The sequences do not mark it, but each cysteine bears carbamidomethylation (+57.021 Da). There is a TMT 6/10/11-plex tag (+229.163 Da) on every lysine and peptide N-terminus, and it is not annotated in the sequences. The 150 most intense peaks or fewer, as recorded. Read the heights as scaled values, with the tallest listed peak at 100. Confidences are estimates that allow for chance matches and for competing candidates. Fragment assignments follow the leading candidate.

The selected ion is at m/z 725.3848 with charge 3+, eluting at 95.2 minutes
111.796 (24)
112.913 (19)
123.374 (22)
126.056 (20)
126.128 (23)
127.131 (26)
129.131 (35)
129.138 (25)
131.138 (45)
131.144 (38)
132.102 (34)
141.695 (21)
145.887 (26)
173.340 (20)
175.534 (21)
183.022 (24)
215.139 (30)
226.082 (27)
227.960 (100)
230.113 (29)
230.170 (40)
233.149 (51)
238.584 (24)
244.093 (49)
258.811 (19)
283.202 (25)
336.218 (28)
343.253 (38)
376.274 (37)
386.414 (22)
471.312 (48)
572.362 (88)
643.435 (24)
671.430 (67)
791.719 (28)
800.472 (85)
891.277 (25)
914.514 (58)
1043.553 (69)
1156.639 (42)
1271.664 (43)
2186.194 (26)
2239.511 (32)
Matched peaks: 126.13 = reporter ion, 127.13 = reporter ion, 129.13 = reporter ion, 129.14 = reporter ion, 131.14 = reporter ion, 131.14 = reporter ion, 132.10 = y1, 215.14 = y2-H2O, 226.08 = int. EN-H2O, 230.11 = int. QT, 230.17 = whole tag, 233.15 = y2, 244.09 = int. EN, 343.25 = b1, 471.31 = b2, 572.36 = b3, 643.44 = a4, 671.43 = b4, 800.47 = b5, 914.51 = b6, 1043.55 = b7, 1156.64 = b8, 1271.66 = b9
What it could be:
- IQTVENELDQTQEALTL, 99%
PTMs: only the fixed ones; Monoisotopic mass: 2173.1317 Da; Mass error: +0.4 ppm; Intensity explained: 64%; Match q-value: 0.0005; Cleavage: one end was not made by the enzyme

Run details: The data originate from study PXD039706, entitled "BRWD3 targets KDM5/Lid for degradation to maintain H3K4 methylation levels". Biological source: Drosophila melanogaster. Proteolysis: trypsin. How were the spectra acquired? On Orbitrap Fusion, using HCD.